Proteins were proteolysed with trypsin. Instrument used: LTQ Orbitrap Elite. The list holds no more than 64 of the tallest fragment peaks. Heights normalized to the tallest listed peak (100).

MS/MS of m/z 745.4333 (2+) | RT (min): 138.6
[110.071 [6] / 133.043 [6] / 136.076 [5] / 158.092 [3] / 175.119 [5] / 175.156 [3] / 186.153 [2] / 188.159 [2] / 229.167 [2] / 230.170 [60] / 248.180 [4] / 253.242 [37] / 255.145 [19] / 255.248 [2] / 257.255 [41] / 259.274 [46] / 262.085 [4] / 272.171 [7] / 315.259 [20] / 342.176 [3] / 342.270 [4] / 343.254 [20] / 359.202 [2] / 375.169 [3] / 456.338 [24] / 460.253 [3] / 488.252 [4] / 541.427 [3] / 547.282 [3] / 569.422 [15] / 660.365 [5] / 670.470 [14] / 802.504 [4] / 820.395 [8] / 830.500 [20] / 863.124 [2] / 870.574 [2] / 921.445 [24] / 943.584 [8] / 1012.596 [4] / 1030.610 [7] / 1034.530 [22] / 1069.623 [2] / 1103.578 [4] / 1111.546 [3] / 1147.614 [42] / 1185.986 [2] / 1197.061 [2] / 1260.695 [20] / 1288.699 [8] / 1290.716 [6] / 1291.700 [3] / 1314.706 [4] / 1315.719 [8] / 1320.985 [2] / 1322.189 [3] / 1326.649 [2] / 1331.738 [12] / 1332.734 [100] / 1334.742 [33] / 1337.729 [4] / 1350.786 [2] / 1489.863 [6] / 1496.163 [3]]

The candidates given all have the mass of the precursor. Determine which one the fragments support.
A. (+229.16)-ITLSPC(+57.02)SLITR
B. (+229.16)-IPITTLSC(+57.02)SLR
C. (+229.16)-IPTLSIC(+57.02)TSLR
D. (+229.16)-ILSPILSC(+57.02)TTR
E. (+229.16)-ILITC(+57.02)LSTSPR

E, sequence (+229.16)-ILITC(+57.02)LSTSPR. In terms of matched b and y ions, the counts are 3 for A, 3 for B, 3 for C, 5 for D and 17 for E.

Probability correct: 99%
Annotated peaks:
mz,ion
133.043,imm C(cam)
158.092,y1-NH3
175.119,y1
230.170,whole tag
255.145,y2-NH3
272.171,y2
315.259,a1
342.176,y3-NH3
343.254,b1
359.202,y3
375.169,int. ITC(+57.02)
456.338,b2
460.253,y4
488.252,int. LITC(+57.02)
541.427,a3
547.282,y5
569.422,b3
660.365,y6
670.470,b4
802.504,a5
820.395,y7
830.500,b5
921.445,y8
943.584,b6
1012.596,b7-H2O
1030.610,b7
1034.530,y9
1147.614,y10
1489.863,precursor